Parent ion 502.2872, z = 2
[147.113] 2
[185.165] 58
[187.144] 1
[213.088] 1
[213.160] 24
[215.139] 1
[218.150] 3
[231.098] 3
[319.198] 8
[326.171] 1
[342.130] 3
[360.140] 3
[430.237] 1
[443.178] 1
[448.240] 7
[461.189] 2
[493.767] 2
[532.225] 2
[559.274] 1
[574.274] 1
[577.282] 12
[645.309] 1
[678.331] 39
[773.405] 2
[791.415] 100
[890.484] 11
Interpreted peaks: {"y1": 147.113, "y2": 218.150, "y3": 319.198, "y4": 448.240, "y5": 577.282, "y6": 678.331, "y7": 791.415, "y8": 890.484, "b2": 213.160, "y5-H2O": 559.274, "y7-H2O": 773.405, "a2": 185.165, "int IT-CO": 187.144, "int TE-H2O": 213.088, "int IT": 215.139, "int TE": 231.098, "int TEE-H2O": 342.130, "int TEE": 360.140, "int TEET": 461.189}
Top hit: LVITEETAK
Confidence: high, 99%
Elemental formula: C44H78N10O16; Precursor error: +0.1 ppm; Intensity explained: 97%; From protein: Phenylalanine--tRNA ligase beta subunit (Farsb, Q9WUA2); Position in protein: 108-116

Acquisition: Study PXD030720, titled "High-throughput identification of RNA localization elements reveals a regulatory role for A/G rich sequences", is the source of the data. This sample is of Mus musculus origin. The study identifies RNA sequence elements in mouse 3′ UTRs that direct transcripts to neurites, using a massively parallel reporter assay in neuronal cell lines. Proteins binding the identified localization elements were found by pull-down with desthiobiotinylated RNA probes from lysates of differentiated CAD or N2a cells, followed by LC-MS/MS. Recorded for this sample: material: RNA pull-down eluate from differentiated neuronal cell lysate; extract: desthiobiotinylated RNA affinity purification. The digestion used trypsin. The instrument was Q Exactive HF. Note that fragments of known charge are reported as if singly charged.